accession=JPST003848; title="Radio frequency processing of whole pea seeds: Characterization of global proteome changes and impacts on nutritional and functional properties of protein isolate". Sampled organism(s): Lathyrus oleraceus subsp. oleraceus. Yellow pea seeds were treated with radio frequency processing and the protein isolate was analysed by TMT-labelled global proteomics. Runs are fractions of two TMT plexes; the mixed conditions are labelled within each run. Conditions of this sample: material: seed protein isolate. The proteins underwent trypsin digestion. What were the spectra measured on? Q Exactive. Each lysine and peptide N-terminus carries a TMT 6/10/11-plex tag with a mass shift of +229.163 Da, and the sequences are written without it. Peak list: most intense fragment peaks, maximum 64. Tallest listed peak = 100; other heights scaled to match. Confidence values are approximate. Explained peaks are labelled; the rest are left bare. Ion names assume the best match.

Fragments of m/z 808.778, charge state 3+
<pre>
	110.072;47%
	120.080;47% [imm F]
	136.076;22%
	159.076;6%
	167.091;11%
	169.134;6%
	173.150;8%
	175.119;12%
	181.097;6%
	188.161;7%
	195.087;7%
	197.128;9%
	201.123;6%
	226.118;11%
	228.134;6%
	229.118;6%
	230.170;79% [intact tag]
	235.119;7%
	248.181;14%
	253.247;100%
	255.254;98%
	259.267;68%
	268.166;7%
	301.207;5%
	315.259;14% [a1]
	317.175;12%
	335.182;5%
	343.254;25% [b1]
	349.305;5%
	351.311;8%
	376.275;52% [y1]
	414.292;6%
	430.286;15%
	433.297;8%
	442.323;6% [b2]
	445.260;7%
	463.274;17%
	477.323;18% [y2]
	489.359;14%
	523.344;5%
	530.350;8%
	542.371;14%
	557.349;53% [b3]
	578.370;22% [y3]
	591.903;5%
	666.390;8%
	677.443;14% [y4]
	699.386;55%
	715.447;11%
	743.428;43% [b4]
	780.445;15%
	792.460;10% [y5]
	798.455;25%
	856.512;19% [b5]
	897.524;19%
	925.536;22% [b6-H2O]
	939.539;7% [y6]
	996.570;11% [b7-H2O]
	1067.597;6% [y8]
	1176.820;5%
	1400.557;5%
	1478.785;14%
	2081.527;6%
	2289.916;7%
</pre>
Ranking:
  IVDWISAAGGSAGAFDVTTK 0.99
Share of listed intensity explained: 37%
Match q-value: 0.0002
Source protein: alpha-amylase (KIW84_043901, A0A9D5AVA4)
Residues: 743-762
Order not shown by the fragments: S6-A12, G13-A14